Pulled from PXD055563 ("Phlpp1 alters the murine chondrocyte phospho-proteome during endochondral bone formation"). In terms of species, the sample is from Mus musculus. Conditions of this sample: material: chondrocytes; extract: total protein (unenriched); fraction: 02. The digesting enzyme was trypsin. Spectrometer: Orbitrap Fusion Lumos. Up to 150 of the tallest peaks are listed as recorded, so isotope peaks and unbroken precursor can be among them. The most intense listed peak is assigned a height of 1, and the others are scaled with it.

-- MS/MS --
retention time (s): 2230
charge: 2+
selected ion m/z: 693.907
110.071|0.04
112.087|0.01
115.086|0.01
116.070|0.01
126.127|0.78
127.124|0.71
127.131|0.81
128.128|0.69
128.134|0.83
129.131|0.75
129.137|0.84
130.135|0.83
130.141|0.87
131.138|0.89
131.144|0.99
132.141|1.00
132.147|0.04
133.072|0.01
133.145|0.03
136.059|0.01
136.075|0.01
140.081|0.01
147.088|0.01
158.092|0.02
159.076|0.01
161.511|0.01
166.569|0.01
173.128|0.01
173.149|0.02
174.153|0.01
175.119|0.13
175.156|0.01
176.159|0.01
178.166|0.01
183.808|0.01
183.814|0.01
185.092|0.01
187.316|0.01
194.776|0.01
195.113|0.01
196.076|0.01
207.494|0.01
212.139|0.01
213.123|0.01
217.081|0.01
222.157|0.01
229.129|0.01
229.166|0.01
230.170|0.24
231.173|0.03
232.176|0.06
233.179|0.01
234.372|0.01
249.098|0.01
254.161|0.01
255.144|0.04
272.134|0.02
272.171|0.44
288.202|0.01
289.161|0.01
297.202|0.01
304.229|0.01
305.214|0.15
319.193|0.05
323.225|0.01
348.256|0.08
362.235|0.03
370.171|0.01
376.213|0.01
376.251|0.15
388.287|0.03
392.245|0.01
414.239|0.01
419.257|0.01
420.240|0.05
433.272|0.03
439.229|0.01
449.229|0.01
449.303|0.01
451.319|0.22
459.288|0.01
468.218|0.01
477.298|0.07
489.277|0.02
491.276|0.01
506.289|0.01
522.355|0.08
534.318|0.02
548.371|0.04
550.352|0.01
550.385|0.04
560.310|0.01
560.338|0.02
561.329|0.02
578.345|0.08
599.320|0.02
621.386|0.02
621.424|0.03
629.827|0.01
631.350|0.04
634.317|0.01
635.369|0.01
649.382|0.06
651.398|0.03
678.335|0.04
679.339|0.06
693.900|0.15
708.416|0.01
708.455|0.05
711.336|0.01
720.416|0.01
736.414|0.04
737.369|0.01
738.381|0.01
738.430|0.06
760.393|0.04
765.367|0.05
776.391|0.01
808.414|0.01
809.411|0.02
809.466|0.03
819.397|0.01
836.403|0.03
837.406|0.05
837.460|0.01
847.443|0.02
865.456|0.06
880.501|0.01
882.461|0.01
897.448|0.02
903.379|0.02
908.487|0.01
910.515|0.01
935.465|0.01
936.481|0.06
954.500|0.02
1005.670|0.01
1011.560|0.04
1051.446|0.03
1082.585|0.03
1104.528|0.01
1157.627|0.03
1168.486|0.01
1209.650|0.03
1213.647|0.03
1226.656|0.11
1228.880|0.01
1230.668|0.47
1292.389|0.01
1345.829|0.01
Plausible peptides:
* [+304.2071]-AM[+15.9949]RGEAK[+304.2071] 0.45
Fragment ions:
112.09 R-NH3 immonium
126.13 reporter
127.12 reporter
127.13 reporter
128.13 reporter
128.13 reporter
129.13 reporter
129.14 reporter
130.14 reporter
130.14 reporter
131.14 reporter
131.14 reporter
132.14 reporter
132.15 reporter
133.15 reporter
305.21 cleaved tag
348.26 a1
376.25 b1
451.32 y1
459.29 b2-CH4SO
506.29 y6++
522.36 y2
651.40 y3
693.90 parent++
708.42 y4
736.41 b4
837.46 a5
847.44 b5-H2O
865.46 b5
908.49 a6
936.48 b6
1011.56 y6